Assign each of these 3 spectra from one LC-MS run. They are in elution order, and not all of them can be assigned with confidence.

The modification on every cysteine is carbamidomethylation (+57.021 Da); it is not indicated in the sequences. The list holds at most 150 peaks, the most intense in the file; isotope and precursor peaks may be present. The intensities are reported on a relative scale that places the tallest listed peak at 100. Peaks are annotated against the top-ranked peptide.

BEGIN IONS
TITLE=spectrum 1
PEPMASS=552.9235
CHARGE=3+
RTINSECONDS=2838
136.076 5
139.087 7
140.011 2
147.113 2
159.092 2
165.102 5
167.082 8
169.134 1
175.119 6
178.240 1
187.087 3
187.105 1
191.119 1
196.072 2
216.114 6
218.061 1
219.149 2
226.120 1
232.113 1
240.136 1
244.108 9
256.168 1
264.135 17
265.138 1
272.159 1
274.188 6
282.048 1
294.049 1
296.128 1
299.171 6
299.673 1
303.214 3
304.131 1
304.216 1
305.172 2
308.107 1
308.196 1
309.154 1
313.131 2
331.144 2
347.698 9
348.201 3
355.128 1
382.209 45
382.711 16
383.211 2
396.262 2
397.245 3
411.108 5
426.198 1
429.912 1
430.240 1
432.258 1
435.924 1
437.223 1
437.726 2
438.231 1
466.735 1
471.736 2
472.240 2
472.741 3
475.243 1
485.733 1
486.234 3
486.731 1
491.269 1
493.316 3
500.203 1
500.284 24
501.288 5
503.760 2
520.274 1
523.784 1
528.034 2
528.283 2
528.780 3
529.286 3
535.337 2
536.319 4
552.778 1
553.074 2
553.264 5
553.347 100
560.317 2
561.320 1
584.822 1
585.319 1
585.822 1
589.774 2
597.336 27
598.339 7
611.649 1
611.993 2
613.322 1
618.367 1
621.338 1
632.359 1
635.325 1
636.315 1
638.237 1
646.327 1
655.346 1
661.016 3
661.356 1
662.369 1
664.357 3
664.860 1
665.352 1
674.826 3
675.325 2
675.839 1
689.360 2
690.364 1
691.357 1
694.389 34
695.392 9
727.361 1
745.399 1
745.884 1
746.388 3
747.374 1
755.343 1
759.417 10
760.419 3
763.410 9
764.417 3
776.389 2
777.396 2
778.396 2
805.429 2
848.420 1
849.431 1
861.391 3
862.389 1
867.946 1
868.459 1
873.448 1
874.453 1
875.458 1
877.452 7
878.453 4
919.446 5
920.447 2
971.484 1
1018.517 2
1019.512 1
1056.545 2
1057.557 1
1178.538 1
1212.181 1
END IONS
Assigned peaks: 759.417 y6 | 919.446 y7 | 760.419 y6 isotope | 674.826 y11++ | 1018.517 y8 | 920.447 y7 isotope | 147.113 y1 | 589.774 y9++ | 675.325 y11++ isotope | 1019.512 y8 isotope | 1178.538 y9 | 662.369 y5 | 308.107 b2 | 638.237 b5 | 646.327 y10++
Proposed peptide: FCGLCVCPCNKLK isolated at M+1 (leaning, 75%)

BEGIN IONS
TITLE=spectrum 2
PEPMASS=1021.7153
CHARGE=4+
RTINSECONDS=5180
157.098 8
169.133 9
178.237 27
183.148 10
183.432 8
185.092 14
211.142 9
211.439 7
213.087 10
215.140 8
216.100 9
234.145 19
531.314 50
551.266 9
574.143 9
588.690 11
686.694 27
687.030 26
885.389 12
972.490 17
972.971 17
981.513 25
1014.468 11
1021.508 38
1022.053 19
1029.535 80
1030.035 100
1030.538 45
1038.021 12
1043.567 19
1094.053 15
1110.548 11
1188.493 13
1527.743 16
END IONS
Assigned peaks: 1030.035 y18++ isotope | 1029.535 y18++ | 531.314 y5 | 1030.538 y18++ 2nd isotope | 686.694 y18+++ | 687.030 y18+++ isotope | 234.145 y2 | 972.490 y17-NH3++ | 1094.053 y19++ | 185.092 int SP | 1014.468 b10 | 216.100 b3 | 215.140 int TL | 157.098 int SP-CO
Proposed peptide: AGSPLCNSNLQDS[Phospho]EEDVEPPSYHLFREDATLPSLSK isolated at M+1 (doubtful, 35%) / AGSPLCNS[Phospho]NLQDSEEDVEPPSYHLFREDATLPSLSK isolated at M+1 (doubtful, 10%) / AGS[Phospho]PLCNSNLQDSEEDVEPPSYHLFREDATLPSLSK isolated at M+1 (doubtful, 5%)

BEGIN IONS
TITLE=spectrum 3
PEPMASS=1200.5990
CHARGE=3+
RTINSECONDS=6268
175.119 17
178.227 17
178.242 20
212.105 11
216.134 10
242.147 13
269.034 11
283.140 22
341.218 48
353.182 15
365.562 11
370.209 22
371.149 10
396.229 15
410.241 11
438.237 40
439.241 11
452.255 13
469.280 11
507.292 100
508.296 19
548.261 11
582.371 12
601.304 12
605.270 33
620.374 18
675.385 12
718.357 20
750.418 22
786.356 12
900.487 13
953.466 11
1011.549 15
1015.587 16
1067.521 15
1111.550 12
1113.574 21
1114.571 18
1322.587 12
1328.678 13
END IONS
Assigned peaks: 507.292 y5-H3PO4 | 341.218 y3 | 605.270 y5 | 370.209 b3 | 750.418 b7-NH3 | 283.140 int PNA | 1113.574 y10 | 718.357 y6 | 508.296 y5-H3PO4 isotope | 1114.571 y10 isotope | 620.374 y6-H3PO4 | 1015.587 y10-H3PO4 | 1011.549 b9 | 353.182 b3-NH3 | 452.255 b4-NH3 | 242.147 b2 | 582.371 b5 | 212.105 int PN | 469.280 b4 | 410.241 y4-H3PO4
Proposed peptide: QLQVINAMIDPDGTLEALNNMGFPNAILPS[Phospho]PPK isolated at M+1 (leaning, 80%)

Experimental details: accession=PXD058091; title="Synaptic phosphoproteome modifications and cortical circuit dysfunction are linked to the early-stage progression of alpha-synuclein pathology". Organism(s): Mus musculus. Experimental condition: strain: C57; material: sensorimotor cortex homogenate; treatment: alpha-synuclein preformed fibrils; time: 3 months post-injection; extract: phosphopeptide enrichment (PolyMAC). Proteins were proteolysed with trypsin. Data were collected with HCD fragmentation on Orbitrap Fusion Lumos.